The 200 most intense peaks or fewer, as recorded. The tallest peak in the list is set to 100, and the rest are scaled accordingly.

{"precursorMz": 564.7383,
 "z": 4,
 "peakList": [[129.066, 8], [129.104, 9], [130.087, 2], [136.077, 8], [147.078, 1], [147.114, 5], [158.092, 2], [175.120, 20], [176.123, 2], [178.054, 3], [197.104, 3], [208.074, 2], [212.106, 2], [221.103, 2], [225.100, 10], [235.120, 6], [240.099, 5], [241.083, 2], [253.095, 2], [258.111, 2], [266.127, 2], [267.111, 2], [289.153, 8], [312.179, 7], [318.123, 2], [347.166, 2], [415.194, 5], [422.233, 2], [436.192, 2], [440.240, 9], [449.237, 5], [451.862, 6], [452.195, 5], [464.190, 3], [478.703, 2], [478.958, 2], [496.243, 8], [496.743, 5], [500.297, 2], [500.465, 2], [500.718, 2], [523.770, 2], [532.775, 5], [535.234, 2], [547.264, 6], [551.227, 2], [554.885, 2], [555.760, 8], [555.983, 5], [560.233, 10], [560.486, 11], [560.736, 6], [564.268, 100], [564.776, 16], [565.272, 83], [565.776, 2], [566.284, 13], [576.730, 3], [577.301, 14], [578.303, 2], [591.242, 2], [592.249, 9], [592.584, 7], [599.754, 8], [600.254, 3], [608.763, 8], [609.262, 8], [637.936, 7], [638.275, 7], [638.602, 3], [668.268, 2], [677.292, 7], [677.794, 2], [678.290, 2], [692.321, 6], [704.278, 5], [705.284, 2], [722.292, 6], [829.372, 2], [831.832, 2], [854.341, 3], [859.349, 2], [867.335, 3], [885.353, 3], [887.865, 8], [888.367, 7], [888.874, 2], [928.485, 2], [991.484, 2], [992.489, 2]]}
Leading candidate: EQSHGGGSYHEEEHDHQHR
Match confidence: 0.99
Modifications: none
Elemental formula: C91H126N34O35
Mass error: +5.1 ppm
Share of listed intensity explained: 44%
Bond coverage: 13 of 18
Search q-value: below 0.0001
Observed mass: 2254.924 Da
Residues the ladder does not order: E1-Q2, S8-Y9
Peak annotations:
mz,ion
136.077,imm(Y)
158.092,y1-17
175.120,y1
176.123,y1 iso1
197.104,int. SH-28
212.106,y3-17^2
225.100,int. SH
240.099,b2-18
241.083,b2-17
253.095,int. HD
258.111,b2
266.127,int. HQ
267.111,int. HE
289.153,y4^2
312.179,y2
415.194,y6^2
440.240,y3
451.862,y10^3
452.195,y10^3 iso1
464.190,b4-18
478.703,y16^4
478.958,y16^4 iso1
500.465,y17^4
500.718,y17^4 iso1
535.234,y12^3
560.233,prec-18^4
560.486,prec-17^4
560.736,prec-17^4 iso1
576.730,b11-17^2
577.301,y4
578.303,y4 iso1
592.249,y15^3
592.584,y15^3 iso1
599.754,y9-18^2
600.254,y9-18^2 iso1
608.763,y9^2
609.262,y9^2 iso1
637.936,y16^3
638.275,y16^3 iso1
677.292,y10^2
677.794,y10^2 iso1
678.290,y10^2 iso2
692.321,y5
722.292,b8-18
829.372,y6
859.349,y14^2
885.353,b9-18
887.865,y15^2
888.367,y15^2 iso1
888.874,y15^2 iso2

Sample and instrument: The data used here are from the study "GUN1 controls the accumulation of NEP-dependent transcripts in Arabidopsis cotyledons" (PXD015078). organism=Arabidopsis thaliana. Experimental condition: strain: Col-0; genotype: wild type; material: seedlings (cotyledons); treatment: lincomycin; time: 6 days after sowing; extract: soluble protein fraction. Proteolysis was carried out with trypsin. The mass spectrometer used for acquisition was Q Exactive.